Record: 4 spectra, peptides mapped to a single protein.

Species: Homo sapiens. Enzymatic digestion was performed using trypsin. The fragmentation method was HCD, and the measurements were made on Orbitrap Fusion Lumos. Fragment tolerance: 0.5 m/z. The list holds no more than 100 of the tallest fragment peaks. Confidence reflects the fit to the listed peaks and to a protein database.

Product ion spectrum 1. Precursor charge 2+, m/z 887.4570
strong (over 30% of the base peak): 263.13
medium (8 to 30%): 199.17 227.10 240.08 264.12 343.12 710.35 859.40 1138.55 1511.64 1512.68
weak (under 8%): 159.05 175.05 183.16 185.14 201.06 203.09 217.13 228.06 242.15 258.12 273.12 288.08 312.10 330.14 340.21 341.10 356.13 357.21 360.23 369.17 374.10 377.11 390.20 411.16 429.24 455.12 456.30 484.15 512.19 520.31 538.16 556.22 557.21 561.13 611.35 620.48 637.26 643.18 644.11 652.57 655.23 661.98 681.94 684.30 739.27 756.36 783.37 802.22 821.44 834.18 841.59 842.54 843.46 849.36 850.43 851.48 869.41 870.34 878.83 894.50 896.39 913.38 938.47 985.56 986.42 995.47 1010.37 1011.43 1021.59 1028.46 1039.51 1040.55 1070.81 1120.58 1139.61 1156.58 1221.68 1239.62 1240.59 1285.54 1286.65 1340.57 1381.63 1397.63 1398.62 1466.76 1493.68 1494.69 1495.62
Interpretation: IIEKPEPMTVTTGNPF
Confidence in the match: very strong
Annotated peaks:
ion	m/z
y2	263.13
b14	1511.64
b14 13C	1512.68
b10	1138.55
a2	199.17
b6	710.35
b2	227.10
b9	1039.51
b10 13C	1139.61
b3	356.13
b11	1239.62
b14-NH3	1494.69
b8	938.47
b14-H2O	1493.68
b11-H2O	1221.68
b10-H2O	1120.58
b11 13C	1240.59
b9 13C	1040.55
b12	1340.57
y3	377.11
b14-NH3 13C	1495.62
b13	1397.63

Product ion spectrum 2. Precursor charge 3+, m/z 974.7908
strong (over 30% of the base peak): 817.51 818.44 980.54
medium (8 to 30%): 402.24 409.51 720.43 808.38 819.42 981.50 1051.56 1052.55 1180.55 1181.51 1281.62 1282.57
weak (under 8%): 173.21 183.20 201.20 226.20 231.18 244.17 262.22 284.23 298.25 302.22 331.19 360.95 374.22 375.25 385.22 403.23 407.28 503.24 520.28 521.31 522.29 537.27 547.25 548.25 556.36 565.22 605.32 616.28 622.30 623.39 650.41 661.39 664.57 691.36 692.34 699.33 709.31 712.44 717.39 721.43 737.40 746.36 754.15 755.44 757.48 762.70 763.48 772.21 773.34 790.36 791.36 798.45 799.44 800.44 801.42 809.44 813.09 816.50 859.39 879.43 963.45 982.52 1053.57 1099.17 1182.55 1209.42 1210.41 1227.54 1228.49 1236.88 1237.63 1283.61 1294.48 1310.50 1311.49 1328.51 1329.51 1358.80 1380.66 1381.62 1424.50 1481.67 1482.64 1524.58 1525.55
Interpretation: ASNEYGSVSC[+57.0215]TATLTVTEAYPPTFLSR
Confidence in the match: strong
Annotated peaks:
ion	m/z
y7	817.51
y7 13C	818.44
y8	980.54
y9	1051.56
y11	1281.62
y8 13C	981.50
y7++	409.51
y11 13C	1282.57
y9 13C	1052.55
y10	1180.55
y6	720.43
b8	808.38
b4	402.24
y10 13C	1181.51
y7-NH3	800.44
b8-H2O	790.36
y12	1380.66
b5	565.22
y2-H2O	244.17
b13-H2O	1310.50
y12 13C	1381.62
b8 13C	809.44
y2	262.22
y5	623.39
b12	1227.54
y3	375.25
y7-NH3 13C	801.42
b7	709.31
y7-H2O	799.44
b4 13C	403.23
b5-H2O	547.25
b13	1328.51
y4	522.29
b6	622.30
b12 13C	1228.49
b13 13C	1329.51

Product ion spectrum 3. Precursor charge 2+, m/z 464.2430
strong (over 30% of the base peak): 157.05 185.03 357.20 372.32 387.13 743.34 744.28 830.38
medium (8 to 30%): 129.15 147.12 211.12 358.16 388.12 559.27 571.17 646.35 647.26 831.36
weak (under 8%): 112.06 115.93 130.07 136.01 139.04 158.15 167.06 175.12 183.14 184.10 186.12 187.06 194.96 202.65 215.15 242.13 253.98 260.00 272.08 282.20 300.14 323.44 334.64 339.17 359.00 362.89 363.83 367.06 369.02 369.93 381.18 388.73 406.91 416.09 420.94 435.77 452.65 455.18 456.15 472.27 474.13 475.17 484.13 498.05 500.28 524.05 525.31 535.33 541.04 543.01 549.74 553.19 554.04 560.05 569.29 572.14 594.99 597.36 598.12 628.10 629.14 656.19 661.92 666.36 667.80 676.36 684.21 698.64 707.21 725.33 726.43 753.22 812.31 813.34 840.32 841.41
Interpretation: PSPSSDPIK
Confidence in the match: very strong
Annotated peaks:
ion	m/z
y7	743.34
y3	357.20
a2	157.05
b2	185.03
y7++	372.32
y7 13C	744.28
y8	830.38
y6	646.35
y3 13C	358.16
y1	147.12
y8 13C	831.36
b6	571.17
y5	559.27
y1-H2O	129.15
y6 13C	647.26
b4	369.02
b2-H2O	167.06
y7-H2O	725.33
b6 13C	572.14
b6-H2O	553.19
y3-H2O	339.17
b3	282.20
y4	472.27

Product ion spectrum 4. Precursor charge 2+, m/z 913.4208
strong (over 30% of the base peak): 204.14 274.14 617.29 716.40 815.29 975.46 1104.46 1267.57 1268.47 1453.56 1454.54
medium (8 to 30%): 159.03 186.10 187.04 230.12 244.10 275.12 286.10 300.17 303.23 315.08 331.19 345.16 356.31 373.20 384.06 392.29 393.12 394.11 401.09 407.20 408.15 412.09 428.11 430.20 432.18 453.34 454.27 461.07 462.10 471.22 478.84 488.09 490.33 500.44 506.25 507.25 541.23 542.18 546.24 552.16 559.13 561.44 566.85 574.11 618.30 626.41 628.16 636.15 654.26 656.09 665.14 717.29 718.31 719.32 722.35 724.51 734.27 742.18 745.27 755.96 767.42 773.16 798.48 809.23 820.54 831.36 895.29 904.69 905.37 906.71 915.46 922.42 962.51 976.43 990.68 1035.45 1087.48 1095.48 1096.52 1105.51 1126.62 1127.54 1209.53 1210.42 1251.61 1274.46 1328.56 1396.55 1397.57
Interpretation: SADVGEYEC[+57.0215]VVANEVGK
Confidence in the match: very strong
Annotated peaks:
ion	m/z
b3	274.14
y13	1453.56
y13 13C	1454.54
y6	617.29
y10	1104.46
y11	1267.57
y9	975.46
y7	716.40
y2	204.14
y11 13C	1268.47
y8	815.29
y10 13C	1105.51
a4	345.16
y3	303.23
y2-NH3	187.04
y5	546.24
b2	159.03
b4	373.20
y2-H2O	186.10
b5-H2O	412.09
b6	559.13
y3-NH3	286.10
y7 13C	717.29
b5	430.20
y6 13C	618.30
b6-H2O	541.23
y4	432.18
b11	1209.53
b7	722.35
y12	1396.55
y10-NH3	1087.48
y9 13C	976.43
b11 13C	1210.42

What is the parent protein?
Titin (TTN, Q8WZ42).